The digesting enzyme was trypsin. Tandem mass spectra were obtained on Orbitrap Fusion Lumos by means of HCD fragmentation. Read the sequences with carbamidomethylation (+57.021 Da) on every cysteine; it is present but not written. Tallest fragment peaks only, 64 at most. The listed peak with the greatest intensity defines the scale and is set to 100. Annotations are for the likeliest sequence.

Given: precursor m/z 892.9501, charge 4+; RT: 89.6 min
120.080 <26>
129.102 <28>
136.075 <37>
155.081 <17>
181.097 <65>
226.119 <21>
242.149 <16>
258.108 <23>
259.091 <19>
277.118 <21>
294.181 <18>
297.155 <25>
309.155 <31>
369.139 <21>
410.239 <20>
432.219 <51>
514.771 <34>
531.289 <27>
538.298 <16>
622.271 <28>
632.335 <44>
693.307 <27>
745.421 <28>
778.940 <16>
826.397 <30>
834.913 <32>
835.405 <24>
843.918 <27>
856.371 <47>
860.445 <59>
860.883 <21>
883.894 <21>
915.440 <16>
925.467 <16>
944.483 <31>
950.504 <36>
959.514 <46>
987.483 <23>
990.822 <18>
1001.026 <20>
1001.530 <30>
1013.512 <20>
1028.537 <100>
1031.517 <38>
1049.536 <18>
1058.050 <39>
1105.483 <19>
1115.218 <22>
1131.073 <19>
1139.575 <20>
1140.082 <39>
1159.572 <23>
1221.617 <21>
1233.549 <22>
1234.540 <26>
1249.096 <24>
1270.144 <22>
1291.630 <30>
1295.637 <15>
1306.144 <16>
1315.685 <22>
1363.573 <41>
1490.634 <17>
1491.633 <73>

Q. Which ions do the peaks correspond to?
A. [(432.22, "y4"), (531.29, "y5"), (632.34, "y6"), (745.42, "y7"), (860.45, "y8"), (959.51, "y9"), (1315.69, "y12"), (778.94, "y14++"), (950.50, "y17++"), (1001.03, "y18++"), (1058.05, "y19++"), (1139.58, "y20++"), (1115.22, "y29+++"), (155.08, "b2"), (226.12, "b3"), (297.16, "b4"), (410.24, "b5"), (538.30, "b6"), (944.48, "b9"), (1031.52, "b10"), (1291.63, "b12"), (1249.10, "b22++"), (1013.51, "b27+++"), (129.10, "y1-H2O"), (1049.54, "y19-NH3++"), (1131.07, "y20-NH3++"), (826.40, "b15-H2O++"), (242.15, "internal-IQ"), (136.08, "Y immonium"), (1001.53, "y18++ M+1"), (1140.08, "y20++ M+1")]

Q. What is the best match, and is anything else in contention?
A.
- GPAAIQKN(+0.98)YSPYYNTIDDLKDQIVDLTVGNNK (0.90)
- GPAAIQ(+0.98)KNYSPYYNTIDDLKDQIVDLTVGNNK (0.05)
The peaks do not settle the modification site.

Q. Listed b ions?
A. b2, b3, b4, b5, b6, b9, b10, b12, b22 and b27.

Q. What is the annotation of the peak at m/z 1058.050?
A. Peak at m/z 1058.050, assigned y19++: the last 19 residues (NTIDDLKDQIVDLTVGNNK), charge 2+.

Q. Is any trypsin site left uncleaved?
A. No cut occurred after K7 and K20, so the count is 2.

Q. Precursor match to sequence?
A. We calculate m/z 892.9506, so the error is -0.6 ppm.